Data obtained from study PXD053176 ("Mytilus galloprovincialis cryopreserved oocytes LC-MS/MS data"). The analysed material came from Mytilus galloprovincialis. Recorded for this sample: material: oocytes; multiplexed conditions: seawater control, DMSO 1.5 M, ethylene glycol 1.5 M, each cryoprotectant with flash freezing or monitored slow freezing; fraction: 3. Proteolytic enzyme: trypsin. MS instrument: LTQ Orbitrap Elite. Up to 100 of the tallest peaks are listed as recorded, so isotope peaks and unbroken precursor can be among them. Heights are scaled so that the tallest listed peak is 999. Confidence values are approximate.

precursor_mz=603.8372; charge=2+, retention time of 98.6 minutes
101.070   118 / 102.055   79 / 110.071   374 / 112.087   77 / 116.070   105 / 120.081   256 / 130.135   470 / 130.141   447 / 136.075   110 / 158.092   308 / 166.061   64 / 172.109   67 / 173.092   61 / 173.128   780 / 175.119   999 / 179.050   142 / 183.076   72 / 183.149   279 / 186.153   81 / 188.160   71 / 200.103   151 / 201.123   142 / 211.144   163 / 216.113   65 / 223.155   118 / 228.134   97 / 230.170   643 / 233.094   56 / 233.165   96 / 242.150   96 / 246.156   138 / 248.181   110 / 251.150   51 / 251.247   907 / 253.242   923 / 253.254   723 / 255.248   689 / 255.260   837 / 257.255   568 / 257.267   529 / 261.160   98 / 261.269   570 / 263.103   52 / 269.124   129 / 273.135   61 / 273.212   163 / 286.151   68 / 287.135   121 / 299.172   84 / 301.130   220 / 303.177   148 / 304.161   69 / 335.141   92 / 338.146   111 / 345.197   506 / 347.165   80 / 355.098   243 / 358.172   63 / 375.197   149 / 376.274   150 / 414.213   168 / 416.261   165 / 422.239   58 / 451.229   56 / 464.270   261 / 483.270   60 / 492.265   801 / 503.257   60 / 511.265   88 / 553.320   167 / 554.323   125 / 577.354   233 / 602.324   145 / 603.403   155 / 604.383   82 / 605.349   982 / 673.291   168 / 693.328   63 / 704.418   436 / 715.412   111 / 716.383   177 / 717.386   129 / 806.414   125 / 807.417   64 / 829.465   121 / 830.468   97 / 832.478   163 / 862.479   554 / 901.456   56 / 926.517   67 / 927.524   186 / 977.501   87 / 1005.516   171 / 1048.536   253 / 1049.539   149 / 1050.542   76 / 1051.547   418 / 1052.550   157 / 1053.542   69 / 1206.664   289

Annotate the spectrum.
175.119 y1 +R, 304.161 y2 +E, 375.197 y3 +A, 503.257 y4 +Q, 715.412 y6 +IV, 862.479 y7 +F, 345.197 b1 +[TMT6plex]-D, 492.265 b2 +F, 704.418 b4 +IV, 832.478 b5 +Q, 158.092 y1-NH3, 286.151 y2-H2O, 287.135 y2-NH3, 358.172 y3-NH3, 464.270 a2, 577.354 a3, 1206.664 precursor, 299.172 int. VQA, 101.070 Imm-Q, 102.055 Imm-E, 112.087 Imm-R-NH3, 120.081 Imm-F, 230.170 whole tag, 130.135 tag reporter, 130.141 tag reporter

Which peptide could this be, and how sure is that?
1. [TMT6plex]-DFIVQAER, probability 0.99